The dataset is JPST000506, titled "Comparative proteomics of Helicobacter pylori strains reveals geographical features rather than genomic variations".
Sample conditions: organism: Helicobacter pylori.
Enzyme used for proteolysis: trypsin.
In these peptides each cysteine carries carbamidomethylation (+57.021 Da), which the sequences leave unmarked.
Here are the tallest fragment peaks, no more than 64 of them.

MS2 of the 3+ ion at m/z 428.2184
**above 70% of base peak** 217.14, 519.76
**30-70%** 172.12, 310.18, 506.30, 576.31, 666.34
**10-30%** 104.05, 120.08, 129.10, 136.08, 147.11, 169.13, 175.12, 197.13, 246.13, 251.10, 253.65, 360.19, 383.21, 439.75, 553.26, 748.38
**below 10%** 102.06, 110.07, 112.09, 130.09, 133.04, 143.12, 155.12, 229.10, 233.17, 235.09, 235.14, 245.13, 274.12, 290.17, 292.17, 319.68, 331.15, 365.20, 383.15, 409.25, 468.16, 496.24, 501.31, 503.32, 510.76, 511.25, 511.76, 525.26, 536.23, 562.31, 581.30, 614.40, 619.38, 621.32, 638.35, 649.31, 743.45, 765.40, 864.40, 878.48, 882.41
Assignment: MICLGETFRR [very high, 99%]
PTMs: only the fixed ones
Elemental formula: C54H91N17O15S2
Monoisotopic mass: 1281.6322 Da
Precursor error: +0.9 ppm
Backbone bonds with an ion: 6 of 9
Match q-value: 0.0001
Protein: Phenylalanine--tRNA ligase alpha subunit (pheS, P56146)
Residues: 179-188
Precursor neutral mass: 1281.633 Da
Order not fixed by the main ion series: G5-E6, T7-R9
Annotation: imm E at 102.06, imm M at 104.05, imm R-NH3 at 112.09, imm F at 120.08, imm C(cam) at 133.04, y1 at 175.12, a2 at 217.14, b2 at 245.13, IC-CO internal at 246.13, IC internal at 274.12, y4++ at 290.17, CLG internal at 331.15, y6++ at 383.21, y7++ at 439.75, y8-H2O++ at 510.76, y8-NH3++ at 511.25, y8-NH3++ 13C at 511.76, y8++ at 519.76, y4-NH3 at 562.31, y9++ at 576.31, y6-NH3 at 748.38, y6 at 765.40, y7 at 878.48
Likely co-fragmented peptide: INHMGIIPVYK, charge 3, m/z 428.91; its peaks: y1 at 147.11, y2 at 310.18, b3 at 365.20, y3 at 409.25, b4 at 496.24, y4 at 506.30, b5 at 553.26, y5 at 619.38, b6 at 666.34